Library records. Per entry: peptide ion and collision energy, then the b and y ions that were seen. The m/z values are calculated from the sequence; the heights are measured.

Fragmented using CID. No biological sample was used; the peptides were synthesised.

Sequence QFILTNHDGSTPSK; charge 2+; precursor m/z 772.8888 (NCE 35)
234.14	2 <y2>
276.13	11 <b2>
331.20	50 <y3>
346.17	1 <y7^2>
389.22	33 <b3>
414.70	4 <y8^2>
432.25	15 <y4>
471.72	7 <y9^2>
485.24	11 <b8^2>
502.30	6 <b4>
519.28	5 <y5>
522.24	15 <y10^2>
557.27	6 <b10^2>
576.30	68 <y6>
578.78	34 <y11^2>
603.35	6 <b5>
607.79	3 <b11^2>
635.33	58 <y12^2>
656.32	9 <b12^2>
691.33	36 <y7>
699.84	14 <b13^2>
708.86	17 <y13^2>
717.39	9 <b6>
828.38	41 <y8>
854.45	9 <b7>
942.43	62 <y9>
969.48	23 <b8>
1026.50	15 <b9>
1043.48	100 <y10>
1113.53	9 <b10>
1156.56	77 <y11>
1214.58	21 <b11>
1269.64	33 <y12>
1311.63	3 <b12>
1398.66	4 <b13>
1416.71	3 <y13>

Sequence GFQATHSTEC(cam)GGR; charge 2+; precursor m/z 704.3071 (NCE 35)
205.10	1 <b2>
232.14	1 <y2>
289.16	4 <y3>
333.16	12 <b3>
340.15	1 <y6^2>
365.17	1 <b7^2>
404.19	8 <b4>
449.19	24 <y4>
452.19	10 <y8^2>
480.21	1 <b9^2>
502.71	6 <y9^2>
505.24	9 <b5>
538.23	16 <y10^2>
560.23	1 <b10^2>
578.24	11 <y5>
602.26	19 <y11^2>
617.25	1 <b12^2>
642.30	25 <b6>
675.80	8 <y12^2>
679.28	31 <y6>
729.33	13 <b7>
766.31	96 <y7>
830.38	4 <b8>
903.37	100 <y8>
959.42	18 <b9>
1004.42	62 <y9>
1075.46	40 <y10>
1119.45	5 <b10>
1176.47	2 <b11>
1203.52	3 <y11>
1233.50	3 <b12>

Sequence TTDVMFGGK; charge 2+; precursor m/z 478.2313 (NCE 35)
147.11	1 <y1>
203.10	26 <b2>
204.13	3 <y2>
261.16	6 <y3>
270.14	1 <y5^2>
318.13	8 <b3>
408.22	9 <y4>
417.20	8 <b4>
427.71	2 <y8^2>
539.26	20 <y5>
548.24	4 <b5>
638.33	14 <y6>
695.31	3 <b6>
753.36	100 <y7>
809.35	1 <b8>
854.41	3 <y8>

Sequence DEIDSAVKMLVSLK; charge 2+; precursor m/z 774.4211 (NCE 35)
245.08	14 <b2>
260.20	4 <y2>
347.23	25 <y3>
358.16	7 <b3>
429.71	1 <b8^2>
446.30	15 <y4>
459.30	2 <y8^2>
473.19	10 <b4>
494.81	2 <y9^2>
495.23	1 <b9^2>
538.33	46 <y10^2>
551.78	1 <b10^2>
559.38	23 <y5>
560.22	9 <b5>
595.84	48 <y11^2>
601.31	2 <b11^2>
631.26	17 <b6>
644.83	3 <b12^2>
652.39	100 <y12^2>
690.42	44 <y6>
701.37	3 <b13^2>
716.91	57 <y13^2>
730.33	23 <b7>
818.52	68 <y7>
858.42	4 <b8>
917.59	52 <y8>
988.62	34 <y9>
989.46	25 <b9>
1075.65	42 <y10>
1102.54	16 <b10>
1190.68	45 <y11>
1201.61	20 <b11>
1288.65	8 <b12>
1303.77	7 <y12>
1401.73	9 <b13>

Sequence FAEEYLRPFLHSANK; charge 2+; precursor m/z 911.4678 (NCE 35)
261.16	6 <y2>
332.19	10 <y3>
348.16	7 <b3>
419.22	50 <y4>
455.23	3 <b7^2>
457.25	1 <y8^2>
477.20	9 <b4>
535.30	5 <y9^2>
556.28	41 <y5>
577.29	4 <b9^2>
640.26	13 <b5>
669.37	20 <y6>
673.37	26 <y11^2>
702.36	39 <b11^2>
737.89	41 <y12^2>
753.35	24 <b6>
781.39	38 <b13^2>
802.41	23 <y13^2>
816.44	12 <y7>
837.93	14 <y14^2>
909.45	1 <b7>
913.49	1 <y8>
1006.50	3 <b8>
1069.59	41 <y9>
1153.57	28 <b9>
1182.67	16 <y10>
1266.65	100 <b10>
1345.74	11 <y11>
1403.71	74 <b11>
1474.78	5 <y12>
1490.74	19 <b12>
1561.78	24 <b13>
1603.82	1 <y13>
1675.82	2 <b14>

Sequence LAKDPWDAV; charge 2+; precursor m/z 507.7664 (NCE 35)
185.13	15 <b2>
189.12	11 <y2>
263.16	1 <b5^2>
304.15	4 <y3>
313.22	6 <b3>
356.19	3 <b6^2>
413.71	15 <b7^2>
415.71	1 <y7^2>
428.25	16 <b4>
449.23	100 <b8^2>
451.22	1 <y8^2>
490.23	5 <y4>
525.30	1 <b5>
587.28	15 <y5>
702.31	17 <y6>
711.38	18 <b6>
826.41	30 <b7>
830.40	53 <y7>
897.45	20 <b8>
901.44	12 <y8>

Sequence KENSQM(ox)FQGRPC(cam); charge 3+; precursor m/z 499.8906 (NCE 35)
179.05	3 <y1>
216.60	1 <y3^2>
230.11	1 <b4^2>
245.12	1 <y4^2>
258.14	1 <b2>
276.10	20 <y2>
294.14	3 <b5^2>
309.14	6 <y5^2>
367.66	34 <b6^2>
372.19	4 <b3>
382.68	19 <y6^2>
441.19	19 <b7^2>
456.20	18 <y7^2>
459.22	3 <b4>
489.22	100 <y4>
505.22	1 <b8^2>
520.23	2 <y8^2>
533.73	3 <b9^2>
563.74	7 <y9^2>
587.28	17 <b5>
611.79	23 <b10^2>
617.28	43 <y5>
620.76	5 <y10^2>
660.31	6 <b11^2>
685.28	3 <y11^2>
734.31	27 <b6>
764.35	23 <y6>
881.38	6 <b7>
911.39	2 <y7>
1009.44	1 <b8>

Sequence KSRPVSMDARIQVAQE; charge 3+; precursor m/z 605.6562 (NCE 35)
216.13	1 <b2>
235.15	1 <b4^2>
276.12	6 <y2>
328.20	1 <b6^2>
347.16	5 <y3>
372.24	1 <b3>
393.72	1 <b7^2>
422.24	1 <y7^2>
446.22	5 <y4>
451.23	6 <b8^2>
469.29	1 <b4>
486.75	3 <b9^2>
515.27	2 <y9^2>
564.80	5 <b10^2>
568.36	6 <b5>
574.28	7 <y5>
621.34	5 <b11^2>
624.31	1 <y11^2>
655.39	1 <b6>
685.37	30 <b12^2>
687.37	1 <y6>
722.37	3 <y13^2>
734.91	64 <b13^2>
770.42	100 <b14^2>
786.43	4 <b7>
800.42	1 <y14^2>
834.45	90 <b15^2>
843.47	18 <y7>
843.93	18 <y15^2>
901.46	3 <b8>
914.51	2 <y8>
972.49	1 <b9>
1029.53	1 <y9>
1160.57	1 <y10>
1241.68	1 <b11>
1247.60	1 <y11>
1443.73	1 <y13>